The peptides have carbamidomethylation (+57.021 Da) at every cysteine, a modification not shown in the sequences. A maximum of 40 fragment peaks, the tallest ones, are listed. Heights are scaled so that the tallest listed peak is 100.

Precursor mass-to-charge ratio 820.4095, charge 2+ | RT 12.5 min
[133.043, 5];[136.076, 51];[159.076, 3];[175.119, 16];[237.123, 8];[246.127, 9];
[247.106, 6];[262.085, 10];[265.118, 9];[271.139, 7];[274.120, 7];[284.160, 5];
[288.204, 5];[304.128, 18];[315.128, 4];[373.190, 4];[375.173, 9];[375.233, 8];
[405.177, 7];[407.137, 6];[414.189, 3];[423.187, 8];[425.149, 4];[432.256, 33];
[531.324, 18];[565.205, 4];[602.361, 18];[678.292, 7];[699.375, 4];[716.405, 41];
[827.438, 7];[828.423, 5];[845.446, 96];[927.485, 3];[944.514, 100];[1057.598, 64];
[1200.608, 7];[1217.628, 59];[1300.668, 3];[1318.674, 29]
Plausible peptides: {"GTYTCLVENAVGSIR": "confident"}
Calculated mass: 1638.8036 Da
Precursor error: +0.5 ppm
Matched intensity: 97%
Backbone bonds with an ion: 13 of 14
Measured neutral mass: 1638.804 Da
Order not fixed by the main ion series: G1-T2
Annotation:
175.12	y1
288.20	y2
375.23	y3
432.26	y4
531.32	y5
602.36	y6
716.41	y7
845.45	y8
944.51	y9
1057.60	y10
1217.63	y11
1318.67	y12
159.08	b2
423.19	b4
699.38	y7-NH3
827.44	y8-H2O
828.42	y8-NH3
927.49	y9-NH3
1200.61	y11-NH3
1300.67	y12-H2O
304.13	b3-H2O
405.18	b4-H2O
565.21	b5-H2O
678.29	b6-H2O
237.12	internal-TY-CO
246.13	internal-CL-CO
247.11	internal-TY-H2O
262.09	internal-TC
265.12	internal-TY
274.12	internal-CL
315.13	internal-ENA
373.19	internal-CLV
407.14	internal-YTC-H2O
425.15	internal-YTC
133.04	C(cam) immonium
136.08	Y immonium

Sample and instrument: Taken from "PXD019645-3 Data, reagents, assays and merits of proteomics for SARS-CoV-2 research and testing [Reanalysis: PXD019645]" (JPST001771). Experimental condition: material: cells. Protease for the digest: trypsin. Instrument | Orbitrap Fusion Lumos.